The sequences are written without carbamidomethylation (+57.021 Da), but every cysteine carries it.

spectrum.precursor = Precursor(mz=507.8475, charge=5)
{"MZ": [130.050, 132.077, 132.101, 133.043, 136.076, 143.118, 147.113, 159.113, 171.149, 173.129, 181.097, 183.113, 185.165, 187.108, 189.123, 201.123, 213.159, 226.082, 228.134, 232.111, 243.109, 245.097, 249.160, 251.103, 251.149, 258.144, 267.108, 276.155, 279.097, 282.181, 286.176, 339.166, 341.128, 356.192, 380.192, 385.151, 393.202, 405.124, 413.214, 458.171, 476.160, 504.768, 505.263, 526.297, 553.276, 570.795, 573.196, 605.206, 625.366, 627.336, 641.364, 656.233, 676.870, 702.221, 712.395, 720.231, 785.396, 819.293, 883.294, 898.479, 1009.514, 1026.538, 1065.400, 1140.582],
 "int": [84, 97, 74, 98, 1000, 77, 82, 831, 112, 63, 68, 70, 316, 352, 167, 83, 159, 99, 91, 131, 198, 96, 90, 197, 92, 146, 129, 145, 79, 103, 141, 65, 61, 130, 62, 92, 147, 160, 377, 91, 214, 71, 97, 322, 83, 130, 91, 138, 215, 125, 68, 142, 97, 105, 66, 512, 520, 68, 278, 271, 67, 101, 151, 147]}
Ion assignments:
* 147.113 = y1 +K
* 276.155 = y2 +E
* 413.214 = y3 +H
* 526.297 = y4 +L
* 625.366 = y5 +V
* 785.396 = y6 +C
* 393.202 = y6++
* 898.479 = y7 +L
* 1026.538 = y8 +Q
* 1140.582 = y9 +N
* 570.795 = y9++
* 627.336 = y10++ +L
* 676.870 = y11++ +V
* 245.097 = b2 +M[+15.9949]P
* 405.124 = b3 +C
* 476.160 = b4 +A
* 605.206 = b5 +E
* 720.231 = b6 +D
* 883.294 = b7 +Y
* 258.144 = y2-H2O
* 1009.514 = y8-NH3
* 504.768 = y8-H2O++
* 505.263 = y8-NH3++
* 181.097 = b2-CH4SO
* 341.128 = b3-CH4SO
* 656.233 = b6-CH4SO
* 702.221 = b6-H2O
* 819.293 = b7-CH4SO
* 1065.400 = b9-H2O
* 159.113 = internal-SV-CO
* 173.129 = internal-LS-CO
* 183.113 = internal-LS-H2O
* 185.165 = internal-VL-CO
* 187.108 = internal-SV
* 201.123 = internal-LS
* 213.159 = internal-VL
* 228.134 = internal-LN
* 243.109 = internal-NQ
* 251.103 = internal-DY-CO
* 251.149 = internal-LH
* 267.108 = internal-HE
* 279.097 = internal-DY
* 286.176 = internal-SVV
* 356.192 = internal-LNQ
* 380.192 = internal-LHE
* 458.171 = internal-PCAE
* 573.196 = internal-PCAED
* 133.043 = imm(C(cam))
* 136.076 = imm(Y)
Peptide matches:
* M[+15.9949]PCAEDYLSVVLNQLCVLHEK isolated at M+1 [confident]
Elemental formula: C109H176N28O35S3 | Calculated monoisotopic mass: 2533.2015 Da | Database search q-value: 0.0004 | Source protein: Albumin (ALB, P02768) | Species: Homo sapiens | Neutral mass: 2534.201 Da (M+1 peak) | Residues whose order the peaks leave open: M1-P2, L8-V10

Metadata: Taxonomy: Homo sapiens. Conditions of this sample: material: cord blood serum; clinical group: HLA-conferred type 1 diabetes risk; time: birth. Proteins were subjected to digestion with trypsin. Mass spectrometer Q Exactive HF, fragmentation HCD.